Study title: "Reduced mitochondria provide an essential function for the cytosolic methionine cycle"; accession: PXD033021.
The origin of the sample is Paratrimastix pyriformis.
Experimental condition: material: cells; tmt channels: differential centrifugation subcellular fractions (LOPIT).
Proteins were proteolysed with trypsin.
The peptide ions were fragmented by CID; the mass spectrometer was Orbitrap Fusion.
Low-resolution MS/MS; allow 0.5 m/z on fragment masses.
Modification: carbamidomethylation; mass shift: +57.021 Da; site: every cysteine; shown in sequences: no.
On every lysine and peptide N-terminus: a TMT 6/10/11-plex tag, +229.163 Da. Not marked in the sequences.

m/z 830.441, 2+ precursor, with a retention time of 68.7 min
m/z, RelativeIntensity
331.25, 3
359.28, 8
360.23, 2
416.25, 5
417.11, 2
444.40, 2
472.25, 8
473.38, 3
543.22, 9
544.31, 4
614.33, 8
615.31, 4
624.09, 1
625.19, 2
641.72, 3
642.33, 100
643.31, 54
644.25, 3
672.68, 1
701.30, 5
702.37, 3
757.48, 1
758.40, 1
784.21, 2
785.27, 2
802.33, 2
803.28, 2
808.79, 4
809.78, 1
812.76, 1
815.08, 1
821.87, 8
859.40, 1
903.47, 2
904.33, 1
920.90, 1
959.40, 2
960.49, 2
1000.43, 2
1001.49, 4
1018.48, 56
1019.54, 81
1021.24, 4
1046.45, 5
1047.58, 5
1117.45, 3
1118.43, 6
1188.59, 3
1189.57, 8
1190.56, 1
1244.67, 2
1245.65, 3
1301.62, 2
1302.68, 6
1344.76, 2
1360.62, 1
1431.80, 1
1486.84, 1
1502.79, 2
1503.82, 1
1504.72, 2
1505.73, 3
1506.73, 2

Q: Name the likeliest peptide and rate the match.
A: EIAASTTDPEVAAR
Probability correct: 0.99

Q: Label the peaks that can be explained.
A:
m/z 416.25: y4
m/z 642.33: y6
m/z 1046.45: y10
m/z 1117.45: y11
m/z 1188.59: y12
m/z 359.28: b1
m/z 472.25: b2
m/z 543.22: b3
m/z 614.33: b4
m/z 701.30: b5
m/z 903.47: b7
m/z 1018.48: b8
m/z 625.19: y6-NH3
m/z 1000.43: b8-H2O
m/z 1001.49: b8-NH3
m/z 331.25: a1
m/z 360.23: b1 M+1
m/z 473.38: b2 M+1
m/z 544.31: b3 M+1
m/z 615.31: b4 M+1
m/z 643.31: y6 M+1

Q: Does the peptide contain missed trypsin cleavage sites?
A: Count: 0.

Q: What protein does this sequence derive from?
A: 4-hydroxyphenylacetate decarboxylase-activating enzyme fusion protein (PAPYR_2001, A0ABQ8UUK9), residues 243 to 256.